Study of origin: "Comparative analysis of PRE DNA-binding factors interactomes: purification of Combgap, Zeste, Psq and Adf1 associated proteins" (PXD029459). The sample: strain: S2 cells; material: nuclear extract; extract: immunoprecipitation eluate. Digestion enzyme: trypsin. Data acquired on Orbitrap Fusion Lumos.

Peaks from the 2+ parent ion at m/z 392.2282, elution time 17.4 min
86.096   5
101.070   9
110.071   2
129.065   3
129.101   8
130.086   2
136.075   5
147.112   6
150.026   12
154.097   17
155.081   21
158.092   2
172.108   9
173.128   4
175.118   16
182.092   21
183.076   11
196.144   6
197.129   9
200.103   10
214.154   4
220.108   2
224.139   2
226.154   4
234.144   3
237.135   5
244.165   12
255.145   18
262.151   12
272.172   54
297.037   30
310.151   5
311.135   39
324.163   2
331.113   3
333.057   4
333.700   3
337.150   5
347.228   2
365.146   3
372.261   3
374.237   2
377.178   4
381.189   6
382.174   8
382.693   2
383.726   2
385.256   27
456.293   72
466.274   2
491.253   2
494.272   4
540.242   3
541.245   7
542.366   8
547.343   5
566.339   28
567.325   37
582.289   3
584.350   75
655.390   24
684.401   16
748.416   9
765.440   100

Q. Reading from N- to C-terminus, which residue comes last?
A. R, arginine.

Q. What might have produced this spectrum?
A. QAQALPR
Chance of being right: 99%

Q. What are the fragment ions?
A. y5 584.350, y4 456.293, y2 272.172, b3-NH3 311.135, y5-NH3 567.325, y3 385.256, y6 655.390, b2-H2O 182.092, y2-NH3 255.145, y1 175.118, b2-NH3 183.076, b2 200.103, a2 172.108, a1 101.070, b4-NH3 382.174, b4-H2O 381.189, imm(L/I) 86.096, b3-H2O 310.151, b5-H2O 494.272, y1-NH3 158.092

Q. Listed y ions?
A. y1, y2, y3, y4, y5 and y6.

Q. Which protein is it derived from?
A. LP18708p (nocte, Q9W2U7), residues 926 to 932.

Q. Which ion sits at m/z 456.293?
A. The ion at m/z 456.293 is y4, corresponding to the last 4 residues (ALPR), charge 1+.

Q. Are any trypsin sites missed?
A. There are none.